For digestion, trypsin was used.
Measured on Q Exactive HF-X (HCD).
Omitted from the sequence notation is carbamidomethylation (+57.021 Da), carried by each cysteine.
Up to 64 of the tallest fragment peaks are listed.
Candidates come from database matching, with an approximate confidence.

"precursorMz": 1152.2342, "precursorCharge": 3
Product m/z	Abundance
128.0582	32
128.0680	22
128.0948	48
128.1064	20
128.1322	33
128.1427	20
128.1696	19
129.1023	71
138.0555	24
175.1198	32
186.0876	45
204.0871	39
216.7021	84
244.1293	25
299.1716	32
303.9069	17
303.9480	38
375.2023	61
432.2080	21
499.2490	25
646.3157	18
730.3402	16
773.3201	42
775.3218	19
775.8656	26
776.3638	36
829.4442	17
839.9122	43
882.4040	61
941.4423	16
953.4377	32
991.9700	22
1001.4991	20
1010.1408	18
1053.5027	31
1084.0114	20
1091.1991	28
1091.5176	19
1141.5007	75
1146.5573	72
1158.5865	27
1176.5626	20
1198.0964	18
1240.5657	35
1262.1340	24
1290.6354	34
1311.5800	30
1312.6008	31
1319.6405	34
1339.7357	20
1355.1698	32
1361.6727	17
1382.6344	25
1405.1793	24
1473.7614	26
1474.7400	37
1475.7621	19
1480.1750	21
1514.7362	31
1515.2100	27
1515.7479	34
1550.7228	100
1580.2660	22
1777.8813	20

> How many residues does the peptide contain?
34 residues long.

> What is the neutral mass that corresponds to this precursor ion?
Result 3453.681 Da; calc: (m/z − 1.00728) × 3.

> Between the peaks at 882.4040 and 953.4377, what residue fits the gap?
A difference of 71.0337 is observed; it matches alanine (A), residue mass 71.0371.

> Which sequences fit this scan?
ANLEAFTADKDIAITSDKPAAAVGMAGSFTDAER
Probability correct: 99%
Runners-up: none

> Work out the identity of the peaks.
175.1198: y1+
375.2023: y3+
882.4040: y8+
953.4377: y9+
1141.5007: y11+
1240.5657: y12+
1311.5800: y13+
1382.6344: y14+
1550.7228: y16+
775.8656: y16++
839.9122: y17++
1405.1793: y28++
186.0876: b2+
299.1716: b3+
499.2490: b5+
646.3157: b6+
1176.5626: b11+
1473.7614: b14+
1001.4991: b19++
730.3402: b7-NH3+
1474.7400: b30-NH3++
1146.5573: prec-NH3+++
244.1293: internal DK
432.2080: internal TSDK
776.3638: y16++ isotope

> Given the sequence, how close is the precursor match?
The m/z should be 1152.2313 in theory, so the error is +2.5 ppm.

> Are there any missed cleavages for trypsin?
Missed cleavages: 1; C-terminal to K10.

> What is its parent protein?
Kinesin-1 heavy chain (Kif5b, Q61768), residues 385 to 418.